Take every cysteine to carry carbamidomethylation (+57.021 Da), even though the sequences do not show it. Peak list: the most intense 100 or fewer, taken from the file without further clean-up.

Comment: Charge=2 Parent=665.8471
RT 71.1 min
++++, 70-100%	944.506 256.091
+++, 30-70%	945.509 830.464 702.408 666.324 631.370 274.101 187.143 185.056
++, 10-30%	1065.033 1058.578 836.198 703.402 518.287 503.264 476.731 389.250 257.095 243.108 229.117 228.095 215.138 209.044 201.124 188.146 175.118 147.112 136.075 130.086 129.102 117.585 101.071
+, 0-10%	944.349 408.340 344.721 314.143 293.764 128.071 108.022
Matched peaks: 175.118 [y1]; 389.250 [y3]; 518.287 [y4]; 631.370 [y5]; 702.408 [y6]; 830.464 [y7]; 944.506 [y8]; 274.101 [b3]; 185.056 [b2-H2O]; 256.091 [b3-H2O]; 187.143 [internal TI-CO]; 215.138 [internal TI]; 243.108 [internal NQ]; 314.143 [internal NQA]; 101.071 [imm. Q]; 188.146 [internal TI-CO isotope]; 257.095 [b3-H2O isotope]; 945.509 [y8 isotope]
Best candidate: DSAINQALETIR
Confidence in the match: high
PTMs: none; Molecular formula: C55H95N17O21; Matched intensity: 68%; Bonds covered: 8 of 11; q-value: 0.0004; Observed mass: 1329.680 Da

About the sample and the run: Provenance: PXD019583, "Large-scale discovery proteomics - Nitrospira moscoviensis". Species: Nitrospira moscoviensis. Recorded for this sample: run type: fraction series; strain: M-1; genome: NZ_CP011801.1; material: cells; medium: NOB mineral salts medium with nitrite; setting: membrane bioreactor, steady state; extract: soluble protein fraction, high pH reversed-phase fractionated; fraction: high pH fraction 3. Enzymatic digestion was performed using trypsin. Source instrument: Q Exactive.